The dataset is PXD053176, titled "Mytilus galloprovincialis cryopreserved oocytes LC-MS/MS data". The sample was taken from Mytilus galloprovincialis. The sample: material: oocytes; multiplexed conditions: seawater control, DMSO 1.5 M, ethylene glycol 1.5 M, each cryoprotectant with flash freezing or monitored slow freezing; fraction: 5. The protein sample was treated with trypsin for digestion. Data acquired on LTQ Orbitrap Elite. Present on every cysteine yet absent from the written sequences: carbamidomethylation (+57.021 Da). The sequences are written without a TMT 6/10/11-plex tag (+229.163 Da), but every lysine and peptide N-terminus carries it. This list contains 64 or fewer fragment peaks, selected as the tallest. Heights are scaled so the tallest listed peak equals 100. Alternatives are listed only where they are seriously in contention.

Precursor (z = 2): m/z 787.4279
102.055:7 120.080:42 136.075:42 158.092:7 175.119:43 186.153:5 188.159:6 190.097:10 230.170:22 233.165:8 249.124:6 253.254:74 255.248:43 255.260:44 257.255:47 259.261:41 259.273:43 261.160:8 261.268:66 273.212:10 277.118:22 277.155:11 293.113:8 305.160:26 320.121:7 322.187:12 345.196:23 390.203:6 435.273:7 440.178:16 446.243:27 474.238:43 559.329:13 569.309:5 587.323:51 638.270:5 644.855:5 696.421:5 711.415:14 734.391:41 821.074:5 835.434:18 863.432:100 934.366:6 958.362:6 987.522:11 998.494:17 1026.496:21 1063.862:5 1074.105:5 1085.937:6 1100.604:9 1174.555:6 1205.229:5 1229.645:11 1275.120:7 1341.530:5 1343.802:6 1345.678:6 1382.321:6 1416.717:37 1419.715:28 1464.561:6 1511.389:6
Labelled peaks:
- 102.055: imm. E
- 120.080: imm. F
- 136.075: imm. Y
- 158.092: y1-NH3
- 175.119: y1
- 230.170: cleaved tag
- 233.165: internal IF-CO
- 249.124: internal FE-CO
- 261.160: internal IF
- 277.118: internal FE
- 277.155: internal YI
- 293.113: internal EY
- 305.160: y2-NH3
- 322.187: y2
- 345.196: b1
- 390.203: internal EIF
- 435.273: y3
- 440.178: internal FEY
- 446.243: a2
- 474.238: b2
- 559.329: a3
- 569.309: b3-H2O
- 587.323: b3
- 711.415: y5
- 734.391: b4
- 835.434: a5
- 863.432: b5
- 987.522: y7
- 1026.496: b6
- 1100.604: y8
- 1229.645: y9
First choice: DEIFEYIIFR (confidence 99%)
Theoretical neutral mass: 1572.8391 Da | Precursor error: +1.4 ppm | Intensity explained: 54% | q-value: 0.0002 | From protein: Protein LSM14 (MGAL_10B056198, A0A8B6BXL3) | Position in protein: 59-68 | Stretches of unproven order: none